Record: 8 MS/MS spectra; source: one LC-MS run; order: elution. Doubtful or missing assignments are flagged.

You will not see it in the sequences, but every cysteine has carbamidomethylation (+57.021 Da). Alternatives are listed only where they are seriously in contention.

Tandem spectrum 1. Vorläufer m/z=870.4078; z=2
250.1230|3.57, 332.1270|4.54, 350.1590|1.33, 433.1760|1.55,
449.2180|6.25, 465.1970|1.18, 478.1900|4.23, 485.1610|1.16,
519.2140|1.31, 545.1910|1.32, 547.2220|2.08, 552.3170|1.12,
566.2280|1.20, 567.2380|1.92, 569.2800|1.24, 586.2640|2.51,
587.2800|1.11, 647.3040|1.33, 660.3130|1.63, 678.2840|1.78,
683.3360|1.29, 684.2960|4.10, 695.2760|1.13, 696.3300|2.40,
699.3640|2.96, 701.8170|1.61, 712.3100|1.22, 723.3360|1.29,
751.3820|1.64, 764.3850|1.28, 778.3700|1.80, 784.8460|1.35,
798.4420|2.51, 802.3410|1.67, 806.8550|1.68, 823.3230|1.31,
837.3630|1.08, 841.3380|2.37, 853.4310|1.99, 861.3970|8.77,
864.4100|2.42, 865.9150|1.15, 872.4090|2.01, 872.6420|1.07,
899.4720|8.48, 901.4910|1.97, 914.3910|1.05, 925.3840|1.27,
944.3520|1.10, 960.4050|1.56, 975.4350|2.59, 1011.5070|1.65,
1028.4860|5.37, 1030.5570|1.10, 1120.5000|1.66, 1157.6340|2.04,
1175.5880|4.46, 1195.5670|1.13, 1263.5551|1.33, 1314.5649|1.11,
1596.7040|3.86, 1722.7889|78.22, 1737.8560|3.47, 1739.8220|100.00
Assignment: QGYESFETVLHNGMK
Estimated confidence: near certain, 99%
Runners-up: none found
Molecular formula: C76H114N20O25S; Error: +1.5 ppm; Bonds covered: 7 of 14; From protein: Glyoxylase, beta-lactamase superfamily II (SAMN05444388_102452, A0A1M5JAZ9); Stretches of unproven order: Q1-Y3, F6-E7, L10-H11, N12-K15
Annotation:
- 449.22: y(4)
- 699.36: y(6)
- 798.44: y(7)
- 899.47: y(8)
- 1175.59: y(10)
- 696.33: y(12)^2
- 478.19: b(4)
- 841.34: b(7)
- 1011.51: y(9)-NH3
- 332.13: b(3)-NH3
- 547.22: b(5)-H2O
- 695.28: b(6)-NH3
- 823.32: b(7)-H2O
- 861.40: parent-H2O^2

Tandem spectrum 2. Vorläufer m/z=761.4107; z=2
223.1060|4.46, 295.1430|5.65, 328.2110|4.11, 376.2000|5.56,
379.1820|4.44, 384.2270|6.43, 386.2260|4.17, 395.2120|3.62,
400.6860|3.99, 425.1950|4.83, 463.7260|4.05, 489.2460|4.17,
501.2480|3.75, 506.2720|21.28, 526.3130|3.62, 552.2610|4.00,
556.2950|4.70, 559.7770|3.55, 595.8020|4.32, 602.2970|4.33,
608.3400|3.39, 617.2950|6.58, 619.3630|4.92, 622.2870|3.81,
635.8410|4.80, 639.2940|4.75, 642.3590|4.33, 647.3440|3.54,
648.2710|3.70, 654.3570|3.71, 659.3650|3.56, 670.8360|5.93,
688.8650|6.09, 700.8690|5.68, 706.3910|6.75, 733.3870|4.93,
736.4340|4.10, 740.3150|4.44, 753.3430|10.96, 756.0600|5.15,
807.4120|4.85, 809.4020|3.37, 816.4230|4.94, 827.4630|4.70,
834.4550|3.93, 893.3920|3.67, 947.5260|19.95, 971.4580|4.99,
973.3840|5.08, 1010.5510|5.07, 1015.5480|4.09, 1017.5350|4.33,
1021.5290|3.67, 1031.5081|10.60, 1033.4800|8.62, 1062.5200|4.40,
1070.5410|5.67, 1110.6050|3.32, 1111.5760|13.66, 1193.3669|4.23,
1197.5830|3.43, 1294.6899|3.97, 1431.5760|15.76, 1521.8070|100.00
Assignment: GPGTVYIQSLPFSR
Estimated confidence: very likely, 90%
Runners-up: none found
Molecular formula: C70H108N18O20; Error: +5.3 ppm; Bonds covered: 6 of 13; From protein: TIGR00266 family protein (SAMN05444388_109124, A0A1M5S5J6); Stretches of unproven order: G1-V5, P11-R14
Annotation:
- 506.27: y(4)
- 619.36: y(5)
- 706.39: y(6)
- 834.46: y(7)
- 947.53: y(8)
- 1110.61: y(9)
- 816.42: b(8)
- 489.25: y(4)-NH3
- 647.34: y(11)-NH3^2
- 295.14: b(4)-H2O
- 1521.81: parent

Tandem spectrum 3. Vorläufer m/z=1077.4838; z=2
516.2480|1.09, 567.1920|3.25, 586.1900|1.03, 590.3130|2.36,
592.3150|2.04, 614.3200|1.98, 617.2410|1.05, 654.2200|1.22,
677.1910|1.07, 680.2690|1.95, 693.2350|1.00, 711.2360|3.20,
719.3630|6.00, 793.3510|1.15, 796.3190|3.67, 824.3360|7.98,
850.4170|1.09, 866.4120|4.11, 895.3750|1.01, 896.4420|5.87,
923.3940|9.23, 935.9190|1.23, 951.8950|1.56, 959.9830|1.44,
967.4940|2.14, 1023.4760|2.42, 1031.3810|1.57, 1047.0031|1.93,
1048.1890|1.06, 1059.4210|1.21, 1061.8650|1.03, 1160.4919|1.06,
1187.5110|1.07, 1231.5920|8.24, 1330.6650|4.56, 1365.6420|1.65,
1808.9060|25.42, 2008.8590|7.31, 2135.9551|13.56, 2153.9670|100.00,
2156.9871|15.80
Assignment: SGFDCSGLVYTTFESENIK
Estimated confidence: near certain, 99%
Runners-up: none found
Molecular formula: C94H140N22O34S; Error: -4.3 ppm; Bonds covered: 9 of 18; Stretches of unproven order: S1-C5, Y10-T11, S15-K19
Annotation:
- 590.31: y(5)
- 719.36: y(6)
- 866.41: y(7)
- 967.49: y(8)
- 1231.59: y(10)
- 1330.67: y(11)
- 567.19: b(5)
- 654.22: b(6)
- 711.24: b(7)
- 824.34: b(8)
- 923.39: b(9)
- 1187.51: b(11)
- 693.24: b(7)-H2O

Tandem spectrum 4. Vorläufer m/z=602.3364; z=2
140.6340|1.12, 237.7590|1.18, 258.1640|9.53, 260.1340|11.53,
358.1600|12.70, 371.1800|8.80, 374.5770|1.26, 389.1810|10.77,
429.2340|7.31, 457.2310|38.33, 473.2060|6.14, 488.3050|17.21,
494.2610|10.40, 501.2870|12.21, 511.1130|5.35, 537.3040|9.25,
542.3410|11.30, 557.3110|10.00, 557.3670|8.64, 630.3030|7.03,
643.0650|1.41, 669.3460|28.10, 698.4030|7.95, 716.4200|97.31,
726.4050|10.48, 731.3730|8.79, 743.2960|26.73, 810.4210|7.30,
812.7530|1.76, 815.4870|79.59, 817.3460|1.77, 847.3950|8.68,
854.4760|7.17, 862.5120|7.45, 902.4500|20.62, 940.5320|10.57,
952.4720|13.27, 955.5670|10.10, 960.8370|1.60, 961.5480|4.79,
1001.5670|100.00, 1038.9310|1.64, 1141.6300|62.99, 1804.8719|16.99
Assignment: TTWVIDEVLK
Estimated confidence: very likely, 90%
Runners-up: none found
Molecular formula: C56H90N12O17; Error: +3.0 ppm; Bonds covered: 4 of 9; Stretches of unproven order: I5-D6, E7-K10
Annotation:
- 488.31: y(4)
- 716.42: y(6)
- 815.49: y(7)
- 1001.57: y(8)
- 501.29: y(8)^2
- 389.18: b(3)
- 698.40: y(6)-H2O
- 358.16: int. IDE
- 457.23: int. VIDE

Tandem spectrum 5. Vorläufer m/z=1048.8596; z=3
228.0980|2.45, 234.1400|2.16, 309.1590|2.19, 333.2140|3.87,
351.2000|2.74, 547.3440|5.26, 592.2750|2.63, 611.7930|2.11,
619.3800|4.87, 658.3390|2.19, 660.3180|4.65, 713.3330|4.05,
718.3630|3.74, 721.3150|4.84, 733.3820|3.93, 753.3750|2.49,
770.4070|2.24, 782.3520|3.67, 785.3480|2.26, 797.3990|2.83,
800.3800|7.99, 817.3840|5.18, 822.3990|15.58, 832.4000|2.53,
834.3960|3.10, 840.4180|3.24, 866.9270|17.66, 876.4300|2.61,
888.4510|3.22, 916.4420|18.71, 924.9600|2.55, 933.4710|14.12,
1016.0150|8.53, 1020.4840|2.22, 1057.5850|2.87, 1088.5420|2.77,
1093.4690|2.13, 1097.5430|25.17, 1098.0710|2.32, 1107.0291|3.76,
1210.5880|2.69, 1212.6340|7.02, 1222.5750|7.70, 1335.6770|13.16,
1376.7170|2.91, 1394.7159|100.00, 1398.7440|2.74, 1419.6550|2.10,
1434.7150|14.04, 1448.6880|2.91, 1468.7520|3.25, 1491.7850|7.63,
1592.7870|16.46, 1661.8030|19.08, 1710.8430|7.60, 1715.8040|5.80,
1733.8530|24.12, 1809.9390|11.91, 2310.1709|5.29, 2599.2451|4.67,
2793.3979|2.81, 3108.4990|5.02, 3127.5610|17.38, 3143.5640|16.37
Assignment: YSLNNELVSSDIVGTSAPSIYDSNATIVSK
Estimated confidence: very likely, 90%
Runners-up: none found
Molecular formula: C136H218N34O51; Error: +1.9 ppm; Bonds covered: 13 of 29; Stretches of unproven order: Y1-N5, S9-D11, G14-T15, P18-I20, Y21-A25, T26-I27, V28-K30
Annotation:
- 333.21: y(3)
- 547.34: y(5)
- 1097.54: y(10)
- 1394.72: y(13)
- 733.38: y(14)^2
- 1710.84: y(17)
- 1809.94: y(18)
- 1212.63: y(24)^2
- 592.28: b(5)
- 721.32: b(6)
- 834.40: b(7)
- 933.47: b(8)
- 1222.58: b(11)
- 1434.72: b(13)
- 1592.79: b(15)
- 1376.72: y(13)-H2O
- 817.38: b(7)-NH3
- 916.44: b(8)-NH3
- 1661.80: b(16)-H2O
- 1733.85: b(17)-NH3

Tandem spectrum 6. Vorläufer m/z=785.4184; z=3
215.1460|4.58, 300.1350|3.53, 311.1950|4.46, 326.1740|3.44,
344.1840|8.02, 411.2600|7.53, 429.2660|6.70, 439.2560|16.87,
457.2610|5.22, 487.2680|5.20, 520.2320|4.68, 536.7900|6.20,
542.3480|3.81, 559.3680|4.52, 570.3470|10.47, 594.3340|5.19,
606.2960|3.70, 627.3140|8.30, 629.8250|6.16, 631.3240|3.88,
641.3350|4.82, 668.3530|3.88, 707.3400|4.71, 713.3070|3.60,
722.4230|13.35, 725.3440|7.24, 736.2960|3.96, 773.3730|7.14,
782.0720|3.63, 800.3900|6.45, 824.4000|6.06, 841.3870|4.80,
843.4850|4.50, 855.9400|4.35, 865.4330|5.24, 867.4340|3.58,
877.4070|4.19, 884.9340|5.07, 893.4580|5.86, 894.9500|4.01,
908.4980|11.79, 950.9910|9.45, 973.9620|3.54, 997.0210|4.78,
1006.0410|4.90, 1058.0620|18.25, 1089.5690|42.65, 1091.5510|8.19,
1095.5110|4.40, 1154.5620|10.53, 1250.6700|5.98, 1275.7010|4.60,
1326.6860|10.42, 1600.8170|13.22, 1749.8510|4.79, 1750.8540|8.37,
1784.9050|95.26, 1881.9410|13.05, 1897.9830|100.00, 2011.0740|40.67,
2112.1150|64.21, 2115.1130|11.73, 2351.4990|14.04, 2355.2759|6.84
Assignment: EITLLGQNVDSYLWYGGGLKK
Estimated confidence: very likely, 90%
Runners-up: none found
Molecular formula: C109H168N26O32; Error: +0.7 ppm; Bonds covered: 6 of 20; From protein: tRNA-2-methylthio-N(6)-dimethylallyladenosine synthase (miaB, A5FIU2); Stretches of unproven order: E1-I2, G6-L13, Y15-K21
Annotation:
- 722.42: y(7)
- 908.50: y(8)
- 1784.91: y(16)
- 1897.98: y(17)
- 2011.07: y(18)
- 1006.04: y(18)^2
- 2112.12: y(19)
- 344.18: b(3)
- 457.26: b(4)
- 570.35: b(5)
- 855.94: y(15)-NH3^2
- 997.02: y(18)-H2O^2
- 326.17: b(3)-H2O
- 439.26: b(4)-H2O

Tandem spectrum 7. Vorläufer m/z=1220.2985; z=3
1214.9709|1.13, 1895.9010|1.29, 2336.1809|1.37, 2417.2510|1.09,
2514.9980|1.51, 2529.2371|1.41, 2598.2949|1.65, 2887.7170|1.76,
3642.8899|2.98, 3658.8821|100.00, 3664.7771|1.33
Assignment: FKEINNLGTINQSFQLGTGSWDFPLVTEYVIK
Estimated confidence: toss-up, 60%
Runners-up: another sequence or form [toss-up, 40%]
Annotation:
- 2529.24: y(22)
- 2336.18: b(21)
- 2598.29: b(23)
- 3658.88: parent

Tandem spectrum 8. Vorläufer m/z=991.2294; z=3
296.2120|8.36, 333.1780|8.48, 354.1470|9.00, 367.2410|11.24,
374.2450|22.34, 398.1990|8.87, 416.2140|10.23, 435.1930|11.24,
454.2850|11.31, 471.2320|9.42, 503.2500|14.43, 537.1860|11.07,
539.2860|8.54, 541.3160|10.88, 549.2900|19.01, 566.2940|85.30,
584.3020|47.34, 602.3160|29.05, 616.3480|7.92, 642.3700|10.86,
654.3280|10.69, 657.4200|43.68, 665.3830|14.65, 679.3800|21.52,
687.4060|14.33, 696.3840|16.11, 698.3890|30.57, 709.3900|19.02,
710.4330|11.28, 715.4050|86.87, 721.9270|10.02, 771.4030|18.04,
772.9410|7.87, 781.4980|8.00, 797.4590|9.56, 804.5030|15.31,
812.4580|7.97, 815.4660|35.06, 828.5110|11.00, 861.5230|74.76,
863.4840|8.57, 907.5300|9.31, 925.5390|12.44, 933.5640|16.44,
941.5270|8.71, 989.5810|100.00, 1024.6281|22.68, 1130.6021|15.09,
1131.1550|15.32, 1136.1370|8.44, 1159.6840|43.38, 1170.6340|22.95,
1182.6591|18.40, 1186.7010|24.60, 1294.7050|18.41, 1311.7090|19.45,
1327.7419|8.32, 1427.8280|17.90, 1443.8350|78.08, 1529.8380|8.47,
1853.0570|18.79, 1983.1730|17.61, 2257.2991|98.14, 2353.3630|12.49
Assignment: NTSLSVLPIVGTFVTPSVAVGAGFGLINIK
Estimated confidence: very likely, 90%
Runners-up: none found
Molecular formula: C138H227N33O39; Error: -4.4 ppm; Bonds covered: 14 of 29; From protein: Uncharacterized protein (Fjoh_3442, A5FEB7); Stretches of unproven order: N1-L4, V10-T12, F13-T15, P16-V18, A19-V20, G21-A22, G25-I27, N28-K30
Annotation:
- 374.25: y(3)
- 657.42: y(6)
- 804.50: y(7)
- 861.52: y(8)
- 989.58: y(10)
- 1159.68: y(12)
- 721.93: y(15)^2
- 2257.30: y(23)
- 416.21: b(4)
- 503.25: b(5)
- 602.32: b(6)
- 715.41: b(7)
- 812.46: b(8)
- 925.54: b(9)
- 1182.66: b(12)
- 1529.84: b(15)
- 2353.36: y(24)-NH3
- 398.20: b(4)-H2O
- 584.30: b(6)-H2O
- 907.53: b(9)-H2O
- 1311.71: b(13)-H2O
- 687.41: a(7)

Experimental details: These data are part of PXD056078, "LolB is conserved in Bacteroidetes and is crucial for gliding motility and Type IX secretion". Species: Flavobacterium johnsoniae. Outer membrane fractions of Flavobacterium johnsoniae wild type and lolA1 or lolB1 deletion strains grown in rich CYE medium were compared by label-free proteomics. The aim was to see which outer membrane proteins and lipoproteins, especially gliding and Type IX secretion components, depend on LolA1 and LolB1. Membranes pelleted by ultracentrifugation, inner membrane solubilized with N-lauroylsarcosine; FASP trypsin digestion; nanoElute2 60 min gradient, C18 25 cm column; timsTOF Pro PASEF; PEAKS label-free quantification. The proteins were cleaved with trypsin. Recorded on timsTOF Pro.